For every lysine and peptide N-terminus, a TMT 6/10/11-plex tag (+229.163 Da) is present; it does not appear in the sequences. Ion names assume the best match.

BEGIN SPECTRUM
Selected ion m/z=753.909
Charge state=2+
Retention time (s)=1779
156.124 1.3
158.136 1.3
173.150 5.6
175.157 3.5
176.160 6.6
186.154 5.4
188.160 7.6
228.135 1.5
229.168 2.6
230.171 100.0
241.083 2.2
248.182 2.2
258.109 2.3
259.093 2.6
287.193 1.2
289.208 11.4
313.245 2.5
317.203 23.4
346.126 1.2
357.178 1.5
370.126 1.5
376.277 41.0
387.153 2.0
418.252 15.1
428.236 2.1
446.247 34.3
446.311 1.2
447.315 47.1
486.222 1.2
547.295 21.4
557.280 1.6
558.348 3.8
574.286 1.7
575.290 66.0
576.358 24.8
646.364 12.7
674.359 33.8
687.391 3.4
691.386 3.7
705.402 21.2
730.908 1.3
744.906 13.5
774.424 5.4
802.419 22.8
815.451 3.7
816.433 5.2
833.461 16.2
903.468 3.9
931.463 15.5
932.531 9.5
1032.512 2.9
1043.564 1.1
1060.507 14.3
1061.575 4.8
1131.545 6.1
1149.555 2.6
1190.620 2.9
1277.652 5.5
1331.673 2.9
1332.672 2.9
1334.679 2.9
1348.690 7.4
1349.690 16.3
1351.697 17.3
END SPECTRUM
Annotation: 376.277 y1 | 447.315 y2 | 576.358 y3 | 705.402 y4 | 833.461 y5 | 932.531 y6 | 1061.575 y7 | 1190.620 y8 | 317.203 b1 | 446.247 b2 | 575.290 b3 | 674.359 b4 | 802.419 b5 | 931.463 b6 | 1060.507 b7 | 1131.545 b8 | 558.348 y3-18 | 687.391 y4-18 | 815.451 y5-18 | 816.433 y5-17 | 1043.564 y7-18 | 428.236 b2-18 | 557.280 b3-18 | 289.208 a1 | 418.252 a2 | 547.295 a3 | 646.364 a4 | 774.424 a5 | 903.468 a6 | 1032.512 a7 | 744.906 p-18^2 | 228.135 internal VQ | 241.083 internal EE-18 | 258.109 internal QE | 259.093 internal EE | 357.178 internal EVQ | 387.153 internal QEE | 486.222 internal EEVQ | 230.171 cleaved tag
Possible sequences:
1. SEEVQEEAK: secure
Modified residues: only the fixed ones
Formula: C58[13C]8H109N13[15N]2O24
Explained intensity: 85%
Bond coverage: 8 of 8
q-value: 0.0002
Taxon: Drosophila melanogaster
Order not shown by the fragments: none

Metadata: The sample material stems from Drosophila melanogaster. Experimental condition: run type: fraction series; strain: w1118; material: thorax (skeletal muscle), male; mixed conditions: age 1 week and 8 weeks; fraction: 15. The enzyme used for digestion was trypsin. Measured on Orbitrap Fusion (HCD).